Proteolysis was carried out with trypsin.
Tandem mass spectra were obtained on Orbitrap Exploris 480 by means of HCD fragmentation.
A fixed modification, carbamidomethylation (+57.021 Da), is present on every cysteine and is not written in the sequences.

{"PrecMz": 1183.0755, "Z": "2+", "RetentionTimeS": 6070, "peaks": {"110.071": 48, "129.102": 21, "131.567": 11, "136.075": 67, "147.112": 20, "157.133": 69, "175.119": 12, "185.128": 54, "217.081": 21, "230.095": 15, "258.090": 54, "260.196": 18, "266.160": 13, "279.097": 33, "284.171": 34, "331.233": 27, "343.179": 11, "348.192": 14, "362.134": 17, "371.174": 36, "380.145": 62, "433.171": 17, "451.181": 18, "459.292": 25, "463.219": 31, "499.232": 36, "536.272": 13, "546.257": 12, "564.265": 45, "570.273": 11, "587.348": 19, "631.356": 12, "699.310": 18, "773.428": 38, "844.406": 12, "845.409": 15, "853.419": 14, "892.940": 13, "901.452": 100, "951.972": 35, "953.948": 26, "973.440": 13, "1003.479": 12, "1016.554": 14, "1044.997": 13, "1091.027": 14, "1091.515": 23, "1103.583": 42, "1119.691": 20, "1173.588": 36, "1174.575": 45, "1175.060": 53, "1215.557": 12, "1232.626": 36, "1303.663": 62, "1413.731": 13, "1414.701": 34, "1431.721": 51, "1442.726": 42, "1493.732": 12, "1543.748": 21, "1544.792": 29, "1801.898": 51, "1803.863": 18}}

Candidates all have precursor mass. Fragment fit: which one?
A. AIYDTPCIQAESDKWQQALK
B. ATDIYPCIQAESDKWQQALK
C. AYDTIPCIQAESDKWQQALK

The answer is AIYDTPCIQAESDKWQQALK, option A.

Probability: 99%
Peak labels: y1-H2O = 129.102, immonium Y = 136.075, y1 = 147.112, a2 = 157.133, b2 = 185.128, int(DT) = 217.081, int(PC-CO) = 230.095, int(PC) = 258.090, y2 = 260.196, int(YD) = 279.097, y3 = 331.233, b3 = 348.192, int(YDT-H2O) = 362.134, int(PCI) = 371.174, int(YDT) = 380.145, y4 = 459.292, b4 = 463.219, int(PCIQ) = 499.232, a5 = 536.272, b5-H2O = 546.257, b5 = 564.265, int(PCIQA) = 570.273, y5 = 587.348, int(PCIQAE) = 699.310, y6 = 773.428, y14-NH3++ = 844.406, y15-NH3++ = 892.940, y15++ = 901.452, y16++ = 951.972, y8 = 1016.554, y18++ = 1091.027, y9 = 1103.583, precursor-NH3++ = 1174.575, y10 = 1232.626, y11 = 1303.663, y12-NH3 = 1414.701, y12 = 1431.721, y13 = 1544.792, y15 = 1801.898